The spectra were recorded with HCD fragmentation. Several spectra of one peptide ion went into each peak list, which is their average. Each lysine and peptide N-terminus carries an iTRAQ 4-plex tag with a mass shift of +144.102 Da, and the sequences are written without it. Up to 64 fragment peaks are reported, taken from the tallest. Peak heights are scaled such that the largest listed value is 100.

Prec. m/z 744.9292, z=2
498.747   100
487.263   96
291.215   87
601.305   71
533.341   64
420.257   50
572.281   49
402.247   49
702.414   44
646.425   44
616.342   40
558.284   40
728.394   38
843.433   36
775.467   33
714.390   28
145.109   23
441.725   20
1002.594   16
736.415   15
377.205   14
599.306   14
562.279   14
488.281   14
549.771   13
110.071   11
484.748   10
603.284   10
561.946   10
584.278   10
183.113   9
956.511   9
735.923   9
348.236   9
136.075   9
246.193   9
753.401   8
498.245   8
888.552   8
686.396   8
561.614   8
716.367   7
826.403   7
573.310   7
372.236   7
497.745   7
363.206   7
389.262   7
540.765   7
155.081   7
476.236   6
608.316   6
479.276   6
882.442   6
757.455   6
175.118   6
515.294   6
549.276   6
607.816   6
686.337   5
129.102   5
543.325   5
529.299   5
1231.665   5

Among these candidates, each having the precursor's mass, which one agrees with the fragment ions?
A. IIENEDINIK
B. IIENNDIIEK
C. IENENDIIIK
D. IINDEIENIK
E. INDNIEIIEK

E
Matched b and y ions by option: 3 for A, 9 for B, 3 for C, 3 for D and 15 for E.

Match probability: 99%
Fragment annotation: 145.109 -> cleaved tag | 291.215 -> y1+ | 372.236 -> b2+ | 402.247 -> y2-H2O+ | 420.257 -> y2+ | 487.263 -> b3+ | 533.341 -> y3+ | 573.310 -> a4+ | 584.278 -> b4-NH3+ | 601.305 -> b4+ | 616.342 -> y9++ | 646.425 -> y4+ | 686.396 -> a5+ | 714.390 -> b5+ | 735.923 -> precursor-H2O++ | 736.415 -> precursor-NH3++ | 757.455 -> y5-H2O+ | 775.467 -> y5+ | 826.403 -> b6-NH3+ | 843.433 -> b6+ | 888.552 -> y6+ | 956.511 -> b7+ | 1002.594 -> y7+ | 1231.665 -> y9+